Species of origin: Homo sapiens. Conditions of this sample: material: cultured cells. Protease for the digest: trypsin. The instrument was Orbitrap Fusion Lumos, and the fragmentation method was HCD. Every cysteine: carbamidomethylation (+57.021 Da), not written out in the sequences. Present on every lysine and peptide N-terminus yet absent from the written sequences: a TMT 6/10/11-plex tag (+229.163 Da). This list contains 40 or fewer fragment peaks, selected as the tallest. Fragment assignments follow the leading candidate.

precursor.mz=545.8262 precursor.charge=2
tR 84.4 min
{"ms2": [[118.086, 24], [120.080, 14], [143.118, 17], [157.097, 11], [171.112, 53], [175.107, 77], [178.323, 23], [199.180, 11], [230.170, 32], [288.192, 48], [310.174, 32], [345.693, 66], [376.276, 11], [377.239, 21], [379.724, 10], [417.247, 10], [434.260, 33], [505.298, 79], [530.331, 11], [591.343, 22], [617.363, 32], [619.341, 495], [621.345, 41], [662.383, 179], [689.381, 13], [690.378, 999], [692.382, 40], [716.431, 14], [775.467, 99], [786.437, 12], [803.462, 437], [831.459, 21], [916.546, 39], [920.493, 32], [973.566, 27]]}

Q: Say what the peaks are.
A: {"118.09": "y1+", "120.08": "imm. F", "143.12": "internal-LG-CO", "157.10": "y2-H2O+", "171.11": "internal-LG", "175.11": "y2+", "230.17": "tag ion", "288.19": "y3+", "377.24": "b1+", "434.26": "b2+", "505.30": "b3+", "591.34": "a4+", "619.34": "b4+", "662.38": "a5+", "690.38": "b5+", "775.47": "a6+", "786.44": "b6-NH3+", "803.46": "b6+", "916.55": "b7+", "973.57": "b8+"}

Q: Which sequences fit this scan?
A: FGANAILGV (99%)